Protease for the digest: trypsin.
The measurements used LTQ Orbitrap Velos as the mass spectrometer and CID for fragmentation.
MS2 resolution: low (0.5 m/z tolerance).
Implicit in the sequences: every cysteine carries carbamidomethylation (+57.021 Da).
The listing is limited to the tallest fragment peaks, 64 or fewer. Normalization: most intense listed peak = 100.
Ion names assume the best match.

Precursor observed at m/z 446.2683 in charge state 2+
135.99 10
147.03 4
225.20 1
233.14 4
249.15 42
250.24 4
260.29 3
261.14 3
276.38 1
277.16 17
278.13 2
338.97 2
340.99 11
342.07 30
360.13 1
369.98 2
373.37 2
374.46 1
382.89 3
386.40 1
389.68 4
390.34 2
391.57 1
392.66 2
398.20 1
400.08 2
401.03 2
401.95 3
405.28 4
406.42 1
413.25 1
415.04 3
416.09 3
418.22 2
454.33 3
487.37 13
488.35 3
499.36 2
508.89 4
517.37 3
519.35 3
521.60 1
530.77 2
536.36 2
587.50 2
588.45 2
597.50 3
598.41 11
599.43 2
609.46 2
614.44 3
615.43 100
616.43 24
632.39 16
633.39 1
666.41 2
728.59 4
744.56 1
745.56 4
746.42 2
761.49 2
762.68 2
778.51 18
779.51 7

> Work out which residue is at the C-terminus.
Lysine, symbol K.

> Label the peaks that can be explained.
147.03 y_1, 260.29 y_2, 373.37 y_3, 487.37 y_4, 615.43 y_5, 778.51 y_6, 277.16 b_2, 405.28 b_3, 519.35 b_4, 632.39 b_5, 745.56 b_6, 598.41 y_5-NH3, 614.44 b_5-H2O, 249.15 a_2, 135.99 Imm-Y, 406.42 b_3 13C, 488.35 y_4 13C, 599.43 y_5-NH3 13C, 616.43 y_5 13C, 633.39 b_5 13C, 746.42 b_6 13C, 779.51 y_6 13C

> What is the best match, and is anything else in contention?
LYQNLLK
Confidence: high, 99%
Close rivals: none close

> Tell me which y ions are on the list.
y1, y2, y3, y4, y5 and y6.

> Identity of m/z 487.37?
m/z: 487.37 | Ion: y_4 | Description: the last 4 residues (NLLK), charge 1+

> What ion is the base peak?
Assignment for m/z 615.43: y_5, i.e. the last 5 residues (QNLLK), charge 1+.

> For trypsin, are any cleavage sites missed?
None were missed.